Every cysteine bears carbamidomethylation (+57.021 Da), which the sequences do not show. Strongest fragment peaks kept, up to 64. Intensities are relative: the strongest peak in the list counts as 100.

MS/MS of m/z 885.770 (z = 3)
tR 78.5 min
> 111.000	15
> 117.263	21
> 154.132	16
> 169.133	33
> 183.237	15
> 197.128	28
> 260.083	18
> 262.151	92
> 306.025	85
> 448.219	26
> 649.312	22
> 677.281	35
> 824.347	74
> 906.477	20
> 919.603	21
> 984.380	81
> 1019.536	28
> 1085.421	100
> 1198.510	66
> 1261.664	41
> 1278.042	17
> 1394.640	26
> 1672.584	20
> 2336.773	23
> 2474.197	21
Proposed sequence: DSGLYLKELIEPVLTCFNDADSR - confident
Modifications: only the fixed ones
Elemental formula: C116H183N29O40S
Calculated monoisotopic mass: 2654.2898 Da
Cleavages seen: 11 of 22
From protein: Protein VAC14 homolog (VAC14, Q08AM6)
Position in protein: 86-108
Species: Homo sapiens
Interpreted peaks:
262.151 → y2
448.219 → y4
677.281 → y6
824.347 → y7
984.380 → y8
1085.421 → y9
1198.510 → y10
1394.640 → y12
260.083 → b3
649.312 → b6
1019.536 → b9
1261.664 → b11
169.133 → PV-CO internal
197.128 → PV internal

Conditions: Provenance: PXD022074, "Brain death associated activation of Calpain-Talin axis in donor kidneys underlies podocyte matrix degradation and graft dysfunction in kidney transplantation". Organism(s): Homo sapiens. Sample details: run type: fraction series; material: kidney cortex biopsy, pooled; fraction: gel slice 09. Digestion was done with trypsin. The experiment used Q Exactive HF as its mass spectrometer.